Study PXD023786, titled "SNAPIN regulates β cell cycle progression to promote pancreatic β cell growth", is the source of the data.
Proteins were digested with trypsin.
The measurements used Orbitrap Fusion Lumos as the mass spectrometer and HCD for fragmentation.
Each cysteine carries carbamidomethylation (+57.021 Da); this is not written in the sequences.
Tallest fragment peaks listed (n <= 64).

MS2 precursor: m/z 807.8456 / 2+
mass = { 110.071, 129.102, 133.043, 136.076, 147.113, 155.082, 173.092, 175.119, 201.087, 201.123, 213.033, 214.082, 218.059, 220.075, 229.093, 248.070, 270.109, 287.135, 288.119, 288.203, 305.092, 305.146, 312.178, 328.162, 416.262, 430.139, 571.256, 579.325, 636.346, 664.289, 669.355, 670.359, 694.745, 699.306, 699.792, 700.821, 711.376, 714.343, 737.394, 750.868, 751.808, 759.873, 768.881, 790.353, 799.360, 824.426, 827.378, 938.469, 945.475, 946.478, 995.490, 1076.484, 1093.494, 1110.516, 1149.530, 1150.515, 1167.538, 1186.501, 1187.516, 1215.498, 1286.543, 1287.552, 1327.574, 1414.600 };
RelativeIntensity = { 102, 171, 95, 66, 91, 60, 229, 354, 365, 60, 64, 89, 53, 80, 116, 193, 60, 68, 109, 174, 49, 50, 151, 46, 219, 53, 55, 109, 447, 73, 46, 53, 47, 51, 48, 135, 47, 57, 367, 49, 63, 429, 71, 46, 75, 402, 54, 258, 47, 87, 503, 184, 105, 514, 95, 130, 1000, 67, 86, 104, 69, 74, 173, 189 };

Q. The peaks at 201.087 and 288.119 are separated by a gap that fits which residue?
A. The distance between the peaks is 87.032, which fits the residue mass of serine (S), 87.032.

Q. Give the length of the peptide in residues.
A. Residue count: 15.

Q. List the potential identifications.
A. AESCGN(+0.98)GNSTGYQIR
Confidence: 99%

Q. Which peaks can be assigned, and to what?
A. imm C(cam) (133.04) | imm Y (136.08) | a2 (173.09) | y1 (175.12) | b2 (201.09) | internal CG (218.06) | internal SC-CO (220.08) | internal SC (248.07) | b3-H2O (270.11) | b3 (288.12) | y2 (288.20) | internal SCG (305.09) | y3 (416.26) | b4-H2O (430.14) | y4 (579.33) | y5 (636.35) | y12++ (664.29) | y6 (737.39) | y7 (824.43) | y8 (938.47) | y9 (995.49) | y10-NH3 (1093.49) | y10 (1110.52) | y11-H2O (1149.53) | y11-NH3 (1150.52) | y11 (1167.54) | y12 (1327.57) | y13 (1414.60)